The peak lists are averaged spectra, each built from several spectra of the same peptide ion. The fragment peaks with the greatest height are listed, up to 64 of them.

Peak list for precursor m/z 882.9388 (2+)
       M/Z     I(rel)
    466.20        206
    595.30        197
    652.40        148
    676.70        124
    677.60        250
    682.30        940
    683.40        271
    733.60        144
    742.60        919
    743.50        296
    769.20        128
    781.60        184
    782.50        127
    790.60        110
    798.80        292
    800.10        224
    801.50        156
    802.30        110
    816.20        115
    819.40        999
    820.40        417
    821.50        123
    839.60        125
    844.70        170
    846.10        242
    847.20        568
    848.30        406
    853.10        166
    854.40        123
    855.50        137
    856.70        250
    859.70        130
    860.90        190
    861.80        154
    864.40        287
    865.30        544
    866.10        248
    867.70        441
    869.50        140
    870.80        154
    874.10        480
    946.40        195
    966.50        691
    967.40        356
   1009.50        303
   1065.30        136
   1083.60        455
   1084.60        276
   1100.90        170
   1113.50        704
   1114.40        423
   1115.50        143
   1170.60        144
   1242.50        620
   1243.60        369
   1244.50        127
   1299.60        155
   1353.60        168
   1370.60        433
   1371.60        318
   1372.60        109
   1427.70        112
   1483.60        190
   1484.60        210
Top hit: APIIQEFFHSEQYR - high, 99%
PTMs: none; Intensity explained: 59%; From protein: 3-hydroxyanthranilate 3,4-dioxygenase (Haao, P46953); Residues the ladder does not order: A1-P2, Y13-R14
Fragment matches: y3 at 466.20 | y4 at 595.30 | b6 at 652.40 | y5 at 682.30 | y5 isotope at 683.40 | y11²⁺ at 742.60 | y12²⁺ at 798.80 | y6 at 819.40 | y6 isotope at 820.40 | parent-H2O²⁺ at 874.10 | b8 at 946.40 | y7 at 966.50 | y7 isotope at 967.40 | b9 at 1083.60 | b9 isotope at 1084.60 | y8 at 1113.50 | y8 isotope at 1114.40 | b10 at 1170.60 | y9 at 1242.50 | y9 isotope at 1243.60 | b11 at 1299.60 | y10-NH3 at 1353.60 | y10 at 1370.60 | y10 isotope at 1371.60 | b12 at 1427.70 | y11 at 1483.60 | y11 isotope at 1484.60

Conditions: The sample material stems from Rattus norvegicus. Spectra were acquired by CID fragmentation. Low-resolution MS/MS; allow 0.5 m/z on fragment masses.